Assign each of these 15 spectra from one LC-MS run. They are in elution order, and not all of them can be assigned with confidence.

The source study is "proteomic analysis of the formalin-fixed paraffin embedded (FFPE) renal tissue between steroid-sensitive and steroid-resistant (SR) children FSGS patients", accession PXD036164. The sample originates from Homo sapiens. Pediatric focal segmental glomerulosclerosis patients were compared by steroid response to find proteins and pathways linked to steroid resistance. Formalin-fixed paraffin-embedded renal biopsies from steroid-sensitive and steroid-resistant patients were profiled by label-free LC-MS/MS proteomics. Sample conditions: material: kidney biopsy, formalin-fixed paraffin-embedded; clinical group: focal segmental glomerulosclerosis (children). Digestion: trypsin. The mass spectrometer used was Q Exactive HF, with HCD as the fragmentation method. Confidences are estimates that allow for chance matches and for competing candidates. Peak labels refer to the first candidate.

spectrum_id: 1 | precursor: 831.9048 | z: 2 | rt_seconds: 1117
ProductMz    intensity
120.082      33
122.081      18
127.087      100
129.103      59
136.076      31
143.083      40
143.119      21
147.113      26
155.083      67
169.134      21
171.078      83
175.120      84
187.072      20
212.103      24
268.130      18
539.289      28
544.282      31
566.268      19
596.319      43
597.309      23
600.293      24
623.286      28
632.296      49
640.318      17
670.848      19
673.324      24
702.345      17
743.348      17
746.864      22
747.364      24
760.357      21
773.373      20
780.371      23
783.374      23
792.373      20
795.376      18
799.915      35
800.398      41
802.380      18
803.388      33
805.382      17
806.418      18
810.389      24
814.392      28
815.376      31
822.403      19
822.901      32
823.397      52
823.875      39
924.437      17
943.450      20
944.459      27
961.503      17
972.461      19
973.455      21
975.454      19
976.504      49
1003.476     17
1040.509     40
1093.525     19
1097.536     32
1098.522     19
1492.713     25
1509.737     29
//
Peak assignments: nothing assigned
Ranked matches: no confident match

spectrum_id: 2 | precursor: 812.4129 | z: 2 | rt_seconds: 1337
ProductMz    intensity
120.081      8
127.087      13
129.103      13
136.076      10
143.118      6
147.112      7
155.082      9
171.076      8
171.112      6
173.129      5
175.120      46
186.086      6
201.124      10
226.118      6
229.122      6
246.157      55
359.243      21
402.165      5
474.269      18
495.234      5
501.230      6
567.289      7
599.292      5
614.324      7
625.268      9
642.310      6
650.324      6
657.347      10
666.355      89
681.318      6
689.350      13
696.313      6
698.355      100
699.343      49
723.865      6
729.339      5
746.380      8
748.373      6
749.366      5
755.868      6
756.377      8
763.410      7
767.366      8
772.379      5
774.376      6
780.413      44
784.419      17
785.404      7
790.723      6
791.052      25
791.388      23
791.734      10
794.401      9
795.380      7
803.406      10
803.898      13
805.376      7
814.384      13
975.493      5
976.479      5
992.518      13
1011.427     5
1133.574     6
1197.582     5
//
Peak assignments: y1 (175.120) | y6 (763.410) | y10 (1197.582) | y10²⁺ (599.292) | y12²⁺ (698.355) | y13²⁺ (755.868) | b2 (229.122) | y6-NH3 (746.380) | y12-CH4SO²⁺ (666.355) | y12-H2O²⁺ (689.350) | y13-CH4SO²⁺ (723.865) | a2 (201.124) | precursor-CH4SO²⁺ (780.413) | precursor-H2O²⁺ (803.406) | precursor-NH3²⁺ (803.898) | imm. F (120.081)
Ranked matches:
1. LDPTGTFEK(me)EM(ox)IGR - long shot
2. LDPTGTFEKE(me)M(ox)IGR - long shot
These differ only in where the modification sits.

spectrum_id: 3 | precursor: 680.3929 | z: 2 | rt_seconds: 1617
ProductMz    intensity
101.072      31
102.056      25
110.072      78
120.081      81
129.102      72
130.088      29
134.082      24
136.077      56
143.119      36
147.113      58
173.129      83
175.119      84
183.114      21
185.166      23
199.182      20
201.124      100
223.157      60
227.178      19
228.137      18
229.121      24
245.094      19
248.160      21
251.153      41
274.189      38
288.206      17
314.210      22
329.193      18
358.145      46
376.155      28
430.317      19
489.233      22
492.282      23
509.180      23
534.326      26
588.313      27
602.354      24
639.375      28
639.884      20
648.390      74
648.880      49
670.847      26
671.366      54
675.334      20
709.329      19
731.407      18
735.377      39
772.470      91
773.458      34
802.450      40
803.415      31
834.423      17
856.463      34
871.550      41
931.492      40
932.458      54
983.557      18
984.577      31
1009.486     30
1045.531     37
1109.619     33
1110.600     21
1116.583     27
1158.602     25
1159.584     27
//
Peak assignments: y1 (175.119) | y2 (288.206) | y3 (430.317) | y5 (602.354) | y7 (772.470) | y8 (871.550) | b2 (229.121) | b3 (376.155) | b4 (489.233) | b5 (588.313) | b3-H2O (358.145) | a1 (102.056) | a2 (201.124) | precursor-CH4SO²⁺ (648.390) | int GIG (228.137)
Ranked matches:
1. EVM(ox)LVGIGDK(me)IR - very likely
Mods: oxidation on M3 and methylation on K10; Elemental formula: C59H106N16O18S; Calculated monoisotopic mass: 1358.7592 Da; Bonds covered: 8 of 11

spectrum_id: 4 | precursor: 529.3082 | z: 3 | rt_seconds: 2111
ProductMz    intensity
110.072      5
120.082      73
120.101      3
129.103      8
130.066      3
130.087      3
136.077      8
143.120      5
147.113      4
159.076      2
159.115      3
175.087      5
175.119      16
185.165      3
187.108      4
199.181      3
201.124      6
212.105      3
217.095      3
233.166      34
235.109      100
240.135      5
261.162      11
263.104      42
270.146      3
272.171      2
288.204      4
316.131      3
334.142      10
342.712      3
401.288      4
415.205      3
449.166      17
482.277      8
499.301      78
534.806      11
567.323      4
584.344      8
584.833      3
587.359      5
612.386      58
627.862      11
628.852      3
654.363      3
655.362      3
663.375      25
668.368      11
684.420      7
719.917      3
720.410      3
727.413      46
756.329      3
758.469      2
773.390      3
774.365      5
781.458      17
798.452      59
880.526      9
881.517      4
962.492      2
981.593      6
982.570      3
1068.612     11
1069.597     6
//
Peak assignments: y1 (175.119) | y4 (567.323) | y5 (668.368) | y6 (781.458) | y7 (880.526) | y9 (1068.612) | y9²⁺ (534.806) | y10²⁺ (584.344) | y11²⁺ (627.862) | y12²⁺ (663.375) | y13²⁺ (719.917) | b2 (261.162) | y8-H2O²⁺ (482.277) | y12-H2O²⁺ (654.363) | a2 (233.166) | imm. F (120.082) | imm. Y (136.077)
Ranked matches:
1. FLASVSTVLTSK(me)YR - very likely
Mods: methylation on K12; Elemental formula: C73H120N18O21; Calculated monoisotopic mass: 1584.8875 Da; Bonds covered: 10 of 13

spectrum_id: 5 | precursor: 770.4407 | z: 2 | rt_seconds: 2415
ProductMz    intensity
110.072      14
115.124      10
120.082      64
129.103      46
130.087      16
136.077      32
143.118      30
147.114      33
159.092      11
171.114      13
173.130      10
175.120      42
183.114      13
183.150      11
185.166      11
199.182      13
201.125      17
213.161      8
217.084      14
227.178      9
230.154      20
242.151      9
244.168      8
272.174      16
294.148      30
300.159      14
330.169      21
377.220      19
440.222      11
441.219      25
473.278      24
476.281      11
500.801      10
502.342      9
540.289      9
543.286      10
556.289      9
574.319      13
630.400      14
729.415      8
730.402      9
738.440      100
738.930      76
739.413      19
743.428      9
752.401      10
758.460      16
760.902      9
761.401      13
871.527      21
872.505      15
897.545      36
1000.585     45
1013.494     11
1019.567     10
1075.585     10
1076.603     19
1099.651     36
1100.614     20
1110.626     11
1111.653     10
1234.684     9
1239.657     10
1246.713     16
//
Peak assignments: y1 (147.114) | y2 (294.148) | y3 (441.219) | y4 (540.289) | b4 (502.342) | b5 (630.400) | b6 (758.460) | b8 (1000.585) | b8²⁺ (500.801) | b9 (1099.651) | b10 (1246.713) | y1-H2O (129.103) | y1-NH3 (130.087) | y3-CH4SO (377.220) | y10-CH4SO (1234.684) | a1 (115.124) | precursor-CH4SO²⁺ (738.440) | imm. F (120.082)
Ranked matches:
1. K(me)VFLQQLEVFM(ox)K - very likely
Mods: methylation on K1 and oxidation on M11; Elemental formula: C73H118N16O18S; Calculated monoisotopic mass: 1538.8531 Da; Bonds covered: 7 of 11

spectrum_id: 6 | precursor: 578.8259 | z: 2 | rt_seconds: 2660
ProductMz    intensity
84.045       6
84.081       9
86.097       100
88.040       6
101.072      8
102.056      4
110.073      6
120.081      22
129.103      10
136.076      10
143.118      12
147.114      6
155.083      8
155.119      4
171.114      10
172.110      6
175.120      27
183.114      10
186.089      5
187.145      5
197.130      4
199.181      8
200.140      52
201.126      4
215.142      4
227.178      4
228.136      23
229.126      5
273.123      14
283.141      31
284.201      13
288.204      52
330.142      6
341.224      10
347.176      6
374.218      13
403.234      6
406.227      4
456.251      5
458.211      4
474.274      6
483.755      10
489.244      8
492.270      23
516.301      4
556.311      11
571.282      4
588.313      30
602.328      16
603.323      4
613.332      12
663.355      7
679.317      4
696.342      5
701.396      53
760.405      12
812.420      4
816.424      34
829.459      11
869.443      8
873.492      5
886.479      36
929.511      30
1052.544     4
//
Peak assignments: nothing assigned
Ranked matches: unassigned

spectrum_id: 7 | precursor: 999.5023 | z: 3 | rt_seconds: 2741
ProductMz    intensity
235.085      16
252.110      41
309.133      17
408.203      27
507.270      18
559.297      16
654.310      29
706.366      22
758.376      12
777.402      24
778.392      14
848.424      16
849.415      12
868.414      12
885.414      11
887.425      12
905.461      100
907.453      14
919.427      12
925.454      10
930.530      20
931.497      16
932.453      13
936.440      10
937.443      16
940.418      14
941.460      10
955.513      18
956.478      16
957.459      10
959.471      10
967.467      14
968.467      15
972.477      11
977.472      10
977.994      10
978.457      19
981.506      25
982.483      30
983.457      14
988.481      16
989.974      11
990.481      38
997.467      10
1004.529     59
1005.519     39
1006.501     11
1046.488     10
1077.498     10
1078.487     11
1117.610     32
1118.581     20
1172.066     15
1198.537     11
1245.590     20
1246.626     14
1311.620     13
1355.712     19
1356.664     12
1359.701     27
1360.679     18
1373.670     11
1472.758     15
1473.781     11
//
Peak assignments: y6 (559.297) | y7 (706.366) | y8 (777.402) | y9 (848.424) | y10 (905.461) | y11 (1004.529) | y12 (1117.610) | y14 (1360.679) | y15 (1473.781) | y23²⁺ (1172.066) | y24²⁺ (1245.590) | b2 (252.110) | b3 (309.133) | b4 (408.203) | b5 (507.270) | b6 (654.310) | b17²⁺ (940.418) | b2-NH3 (235.085) | b9-H2O (919.427) | b18-NH3²⁺ (988.481)
Ranked matches:
1. NHGVVM(ox)PDANKENTLN(deam)QLVGAAFGAAGQR - toss-up
2. NHGVVM(ox)PDANKENTLNQ(deam)LVGAAFGAAGQR - toss-up
3. NHGVVM(ox)PDANKEN(deam)TLNQLVGAAFGAAGQR - long shot
4. NHGVVM(ox)PDAN(deam)KENTLNQLVGAAFGAAGQR - long shot
These differ only in where the modification sits.

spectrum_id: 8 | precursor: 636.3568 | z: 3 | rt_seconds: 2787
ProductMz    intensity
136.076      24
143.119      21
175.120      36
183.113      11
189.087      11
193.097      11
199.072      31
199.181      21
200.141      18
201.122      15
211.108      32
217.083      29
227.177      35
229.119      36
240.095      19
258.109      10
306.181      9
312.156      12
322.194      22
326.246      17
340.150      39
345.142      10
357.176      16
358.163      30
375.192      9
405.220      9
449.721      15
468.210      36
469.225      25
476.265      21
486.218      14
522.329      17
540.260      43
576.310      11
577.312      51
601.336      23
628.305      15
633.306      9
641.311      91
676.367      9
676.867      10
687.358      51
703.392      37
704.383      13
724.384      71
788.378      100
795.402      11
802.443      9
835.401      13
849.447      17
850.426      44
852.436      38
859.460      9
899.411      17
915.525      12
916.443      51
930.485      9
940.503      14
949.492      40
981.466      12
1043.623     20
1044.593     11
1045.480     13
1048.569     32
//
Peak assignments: y1 (175.120) | y5 (601.336) | y6 (795.402) | y10²⁺ (576.310) | y12²⁺ (676.367) | y12²⁺+i (676.867)
Ranked matches:
1. AGLGSGLSLSGLVH(cam)PELSR - toss-up

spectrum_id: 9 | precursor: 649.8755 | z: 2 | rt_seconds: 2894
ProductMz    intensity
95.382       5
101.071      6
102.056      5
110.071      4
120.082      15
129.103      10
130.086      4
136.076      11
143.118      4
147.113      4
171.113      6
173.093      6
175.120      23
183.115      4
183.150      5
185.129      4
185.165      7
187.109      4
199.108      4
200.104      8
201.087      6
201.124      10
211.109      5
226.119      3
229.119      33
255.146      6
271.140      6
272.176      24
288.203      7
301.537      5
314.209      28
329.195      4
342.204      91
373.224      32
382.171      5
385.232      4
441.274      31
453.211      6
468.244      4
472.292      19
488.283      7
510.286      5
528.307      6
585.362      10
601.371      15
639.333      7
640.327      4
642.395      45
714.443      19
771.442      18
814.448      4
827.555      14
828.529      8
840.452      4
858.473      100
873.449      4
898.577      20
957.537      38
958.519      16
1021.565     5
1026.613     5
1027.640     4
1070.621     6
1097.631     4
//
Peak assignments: y1 (175.120) | y2 (272.176) | y3 (373.224) | y4 (472.292) | y6 (642.395) | y7 (771.442) | y8 (858.473) | y9 (957.537) | y10 (1070.621) | b2 (229.119) | b3 (342.204) | b4 (441.274) | b5 (528.307) | y2-NH3 (255.146) | y8-H2O (840.452) | b2-H2O (211.109) | b5-H2O (510.286) | b6-H2O (639.333) | a1 (102.056) | a2 (201.124) | a3 (314.209) | int GI-CO (143.118) | int GI (171.113) | int VS (187.109) | int TP (199.108)
Ranked matches:
1. (fo)-TVLVSEGIVTPR - very likely
Mods: formylation on the N-terminus; Elemental formula: C57H99N15O19; Calculated monoisotopic mass: 1297.7242 Da; Bonds covered: 9 of 11

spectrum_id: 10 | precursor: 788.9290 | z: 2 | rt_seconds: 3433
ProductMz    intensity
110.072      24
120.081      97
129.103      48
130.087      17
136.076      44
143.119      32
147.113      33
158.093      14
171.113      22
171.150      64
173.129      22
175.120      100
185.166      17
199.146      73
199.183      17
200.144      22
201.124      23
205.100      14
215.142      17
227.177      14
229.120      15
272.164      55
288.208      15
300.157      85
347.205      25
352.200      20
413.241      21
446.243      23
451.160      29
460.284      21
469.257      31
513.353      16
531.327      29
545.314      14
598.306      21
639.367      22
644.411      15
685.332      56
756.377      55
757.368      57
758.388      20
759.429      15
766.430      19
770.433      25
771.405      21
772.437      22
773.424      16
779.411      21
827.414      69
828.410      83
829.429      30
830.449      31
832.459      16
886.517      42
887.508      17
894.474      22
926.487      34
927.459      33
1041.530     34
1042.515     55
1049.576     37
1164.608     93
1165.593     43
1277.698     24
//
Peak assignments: y1 (175.120) | y3 (347.205) | y5 (531.327) | y6 (644.411) | y8 (886.517) | y9 (1049.576) | y10 (1164.608) | y11 (1277.698) | b3 (300.157) | b4 (413.241) | y1-NH3 (158.093) | a3 (272.164) | imm. Y (136.076)
Ranked matches:
1. (fo)-TGLIDYNQLALTAR - very likely
Mods: formylation on the N-terminus; Elemental formula: C69H113N19O23; Calculated monoisotopic mass: 1575.8257 Da; Bonds covered: 8 of 13

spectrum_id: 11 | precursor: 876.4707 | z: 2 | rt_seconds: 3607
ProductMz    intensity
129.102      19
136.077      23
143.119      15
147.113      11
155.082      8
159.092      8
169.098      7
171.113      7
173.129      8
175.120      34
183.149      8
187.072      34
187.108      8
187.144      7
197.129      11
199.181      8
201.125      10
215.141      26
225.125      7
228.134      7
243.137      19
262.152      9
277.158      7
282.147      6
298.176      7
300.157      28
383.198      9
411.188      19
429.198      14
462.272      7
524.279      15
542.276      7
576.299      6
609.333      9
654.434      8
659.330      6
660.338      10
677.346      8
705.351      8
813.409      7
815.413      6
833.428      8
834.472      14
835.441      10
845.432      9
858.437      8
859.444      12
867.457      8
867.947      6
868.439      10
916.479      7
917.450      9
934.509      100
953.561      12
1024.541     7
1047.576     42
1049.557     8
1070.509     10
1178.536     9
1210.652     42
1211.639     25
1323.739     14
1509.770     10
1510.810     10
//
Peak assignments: y1 (175.120) | y2 (262.152) | y4 (462.272) | y5 (609.333) | y7 (934.509) | y8 (1047.576) | y9 (1210.652) | y10 (1323.739) | y12 (1509.770) | b2 (243.137) | b3 (300.157) | b4 (429.198) | b5 (542.276) | b6 (705.351) | y7-H2O (916.479) | b2-H2O (225.125) | b3-H2O (282.147) | b4-H2O (411.188) | b5-H2O (524.279) | a2 (215.141) | precursor-H2O²⁺ (867.457) | precursor-NH3²⁺ (867.947) | int IG-CO (143.119) | int IG (171.113) | int SI-CO (173.129) | int GE (187.072) | int SI (201.125) | int LY (277.158) | imm. Y (136.077)
Ranked matches:
1. EIGELYLPK(succ)FSISR - very likely
Mods: succinylation on K9; Elemental formula: C81H126N18O25; Calculated monoisotopic mass: 1750.9142 Da; Bonds covered: 10 of 13

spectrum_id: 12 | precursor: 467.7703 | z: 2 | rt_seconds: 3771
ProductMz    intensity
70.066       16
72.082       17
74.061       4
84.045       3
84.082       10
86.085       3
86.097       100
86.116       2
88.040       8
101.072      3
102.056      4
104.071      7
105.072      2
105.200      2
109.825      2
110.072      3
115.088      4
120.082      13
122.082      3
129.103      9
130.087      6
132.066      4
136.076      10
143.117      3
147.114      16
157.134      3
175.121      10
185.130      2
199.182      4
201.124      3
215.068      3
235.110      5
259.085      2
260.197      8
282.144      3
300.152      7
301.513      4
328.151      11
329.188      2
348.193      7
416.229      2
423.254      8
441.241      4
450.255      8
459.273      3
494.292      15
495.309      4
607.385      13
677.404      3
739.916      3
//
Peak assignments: y1 (147.114) | y2 (260.197) | y3 (423.254) | y4 (494.292) | y5 (607.385) | b2 (215.068) | b3 (328.151) | b4 (441.241) | y1-H2O (129.103) | y1-NH3 (130.087) | a3 (300.152) | int IA-CO (157.134) | int IA (185.130) | int AY (235.110) | int IAY (348.193) | imm. K-NH3 (84.082) | imm. L/I (86.097) | imm. D (88.040) | imm. Y (136.076)
Ranked matches:
1. (fo)-ADLIAYLK - very likely
Mods: formylation on the N-terminus; Elemental formula: C44H71N9O13; Calculated monoisotopic mass: 933.5171 Da; Bonds covered: 6 of 7

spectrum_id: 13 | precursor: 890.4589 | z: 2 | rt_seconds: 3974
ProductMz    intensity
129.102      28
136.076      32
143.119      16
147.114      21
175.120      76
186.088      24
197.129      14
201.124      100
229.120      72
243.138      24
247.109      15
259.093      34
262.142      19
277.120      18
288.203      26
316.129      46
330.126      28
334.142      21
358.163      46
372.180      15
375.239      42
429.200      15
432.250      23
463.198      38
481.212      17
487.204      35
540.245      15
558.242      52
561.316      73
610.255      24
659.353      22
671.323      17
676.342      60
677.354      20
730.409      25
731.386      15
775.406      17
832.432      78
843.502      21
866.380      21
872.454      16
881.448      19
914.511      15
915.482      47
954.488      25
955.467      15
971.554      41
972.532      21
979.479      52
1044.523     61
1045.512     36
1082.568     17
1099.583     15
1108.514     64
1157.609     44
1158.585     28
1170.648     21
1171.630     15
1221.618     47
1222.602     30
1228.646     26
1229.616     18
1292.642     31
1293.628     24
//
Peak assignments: y1 (147.114) | y2 (262.142) | y4 (432.250) | y7 (730.409) | y8 (843.502) | y10 (971.554) | y12 (1170.648) | b2 (247.109) | b3 (334.142) | b4 (481.212) | b5 (610.255) | b8 (866.380) | y1-H2O (129.102) | b3-H2O (316.129) | b4-H2O (463.198) | precursor-H2O²⁺ (881.448)
Ranked matches:
1. (fo)-FASFEAQGALANIAVDK - very likely
Mods: formylation on the N-terminus; Elemental formula: C80H122N20O26; Calculated monoisotopic mass: 1778.8839 Da; Bonds covered: 11 of 16

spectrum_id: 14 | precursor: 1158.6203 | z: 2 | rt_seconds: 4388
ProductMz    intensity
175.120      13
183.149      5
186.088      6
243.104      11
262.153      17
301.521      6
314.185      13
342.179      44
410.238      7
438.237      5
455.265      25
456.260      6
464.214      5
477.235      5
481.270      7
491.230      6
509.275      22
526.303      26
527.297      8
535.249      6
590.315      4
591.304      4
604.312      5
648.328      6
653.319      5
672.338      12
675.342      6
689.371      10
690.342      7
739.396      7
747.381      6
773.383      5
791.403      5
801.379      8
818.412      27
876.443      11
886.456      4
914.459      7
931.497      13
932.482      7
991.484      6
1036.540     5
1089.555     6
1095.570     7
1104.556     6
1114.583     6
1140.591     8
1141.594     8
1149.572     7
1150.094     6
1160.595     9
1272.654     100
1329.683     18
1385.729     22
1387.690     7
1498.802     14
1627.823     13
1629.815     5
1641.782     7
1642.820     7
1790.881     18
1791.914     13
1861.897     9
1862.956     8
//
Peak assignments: y1 (175.120) | y2 (262.153) | y4 (464.214) | y5 (535.249) | y6 (648.328) | y8 (876.443) | y9 (991.484) | y10 (1104.556) | y12 (1272.654) | y13 (1385.729) | y14 (1498.802) | b2 (186.088) | b3 (243.104) | b4 (342.179) | b5 (455.265) | b6 (526.303) | b7 (689.371) | b8 (818.412) | b9 (931.497) | a4 (314.185) | precursor-NH3²⁺ (1150.094) | int LAYE (477.235)
Ranked matches:
1. (cam)-AGGVLAYELLPALDEVLASDSR - likely

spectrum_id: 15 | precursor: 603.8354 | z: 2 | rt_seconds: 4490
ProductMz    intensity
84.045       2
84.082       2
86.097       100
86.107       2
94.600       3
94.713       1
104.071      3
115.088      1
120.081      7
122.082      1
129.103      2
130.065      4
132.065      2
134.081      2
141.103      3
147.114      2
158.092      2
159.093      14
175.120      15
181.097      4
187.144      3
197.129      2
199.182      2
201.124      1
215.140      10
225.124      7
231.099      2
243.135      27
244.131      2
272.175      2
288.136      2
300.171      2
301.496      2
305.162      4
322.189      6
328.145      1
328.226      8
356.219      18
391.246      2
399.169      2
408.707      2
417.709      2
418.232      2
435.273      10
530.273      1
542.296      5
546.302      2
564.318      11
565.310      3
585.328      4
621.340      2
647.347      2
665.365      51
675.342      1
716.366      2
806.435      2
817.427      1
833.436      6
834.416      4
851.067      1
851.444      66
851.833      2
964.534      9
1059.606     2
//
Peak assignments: y1 (175.120) | y2 (322.189) | y3 (435.273) | y4 (564.318) | y5 (665.365) | y6 (851.444) | y7 (964.534) | b2 (243.135) | b3 (356.219) | b4 (542.296) | y1-NH3 (158.092) | y2-NH3 (305.162) | y4-H2O (546.302) | y6-H2O (833.436) | y6-NH3 (834.416) | y6-NH3²⁺ (417.709) | y8-H2O (1059.606) | b2-H2O (225.124) | a2 (215.140) | a3 (328.226) | int TE (231.099) | int LW-CO (272.175) | int WT (288.136) | int LW (300.171) | imm. E-H2O (84.045) | imm. L/I (86.097) | imm. F (120.081) | imm. W (159.093)
Ranked matches:
1. (fo)-TLLWTELFR - very likely
Mods: formylation on the N-terminus; Elemental formula: C58H87N13O15; Calculated monoisotopic mass: 1205.6445 Da; Bonds covered: 7 of 8